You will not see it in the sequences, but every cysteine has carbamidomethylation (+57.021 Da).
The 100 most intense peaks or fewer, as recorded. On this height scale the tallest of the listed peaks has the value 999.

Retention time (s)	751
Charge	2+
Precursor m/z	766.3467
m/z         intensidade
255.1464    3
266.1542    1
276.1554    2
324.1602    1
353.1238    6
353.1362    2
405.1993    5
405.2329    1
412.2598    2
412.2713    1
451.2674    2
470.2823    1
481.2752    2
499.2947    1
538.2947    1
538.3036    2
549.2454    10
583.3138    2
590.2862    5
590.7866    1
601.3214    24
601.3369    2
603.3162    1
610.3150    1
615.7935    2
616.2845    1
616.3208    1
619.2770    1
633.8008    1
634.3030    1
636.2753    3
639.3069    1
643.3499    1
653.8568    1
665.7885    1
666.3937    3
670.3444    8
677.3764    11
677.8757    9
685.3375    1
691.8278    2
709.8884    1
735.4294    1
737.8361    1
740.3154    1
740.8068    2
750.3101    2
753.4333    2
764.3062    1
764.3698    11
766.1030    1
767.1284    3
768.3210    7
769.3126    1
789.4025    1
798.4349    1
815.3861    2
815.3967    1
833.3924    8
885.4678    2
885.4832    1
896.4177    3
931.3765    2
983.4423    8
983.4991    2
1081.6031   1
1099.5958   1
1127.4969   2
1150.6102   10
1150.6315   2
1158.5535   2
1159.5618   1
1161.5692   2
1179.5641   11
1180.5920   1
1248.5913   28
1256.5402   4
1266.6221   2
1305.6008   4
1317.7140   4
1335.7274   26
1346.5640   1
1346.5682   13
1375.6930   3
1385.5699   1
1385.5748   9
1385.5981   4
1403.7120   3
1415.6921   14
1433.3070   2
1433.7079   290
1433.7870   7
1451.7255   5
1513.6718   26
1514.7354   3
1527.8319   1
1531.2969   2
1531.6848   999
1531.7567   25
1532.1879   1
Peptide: GKS(ph)PVSKS(ph)PVEEK, probability 85%
Elemental formula: C59H104N16O27P2; Monoisotopic mass: 1530.6732 Da; Error: +3.7 ppm; Intensity explained: 70%; Bond coverage: 10 of 12; Protein's organism: Homo sapiens
Peak annotations: b3-H3PO4 at 255.1464 | y2 at 276.1554 | b3 at 353.1238 | y3 at 405.1993 | b5-H3PO4 at 451.2674 | b6-H3PO4 at 538.2947 | b5 at 549.2454 | y5-H2O at 583.3138 | y10²⁺ at 590.2862 | y10²⁺ M+1 at 590.7866 | y5 at 601.3214 | b6 at 636.2753 | b7-H3PO4 at 666.3937 | y6-H3PO4 at 670.3444 | y12²⁺ at 737.8361 | y6-H2O at 750.3101 | b7 at 764.3698 | y6 at 768.3210 | y7-H3PO4 at 798.4349 | b8-H3PO4 at 833.3924 | y8-H3PO4 at 885.4678 | y7 at 896.4177 | b8 at 931.3765 | y8 at 983.4423 | y10-H3PO4 at 1081.6031 | b10 at 1127.4969 | b11-H3PO4 at 1158.5535 | b11-H3PO4 M+1 at 1159.5618 | y10-H2O at 1161.5692 | y10 at 1179.5641 | y11-H3PO4 at 1248.5913 | b11 at 1256.5402 | y11 at 1346.5682 | b12 at 1385.5748 | prec at 1531.6848

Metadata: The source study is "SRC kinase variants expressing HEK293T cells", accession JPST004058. Sample organism: Homo sapiens. The sample: strain: HEK293T; material: cell lysate; extract: TiO2 phosphopeptide enrichment. Proteolysis was carried out with trypsin.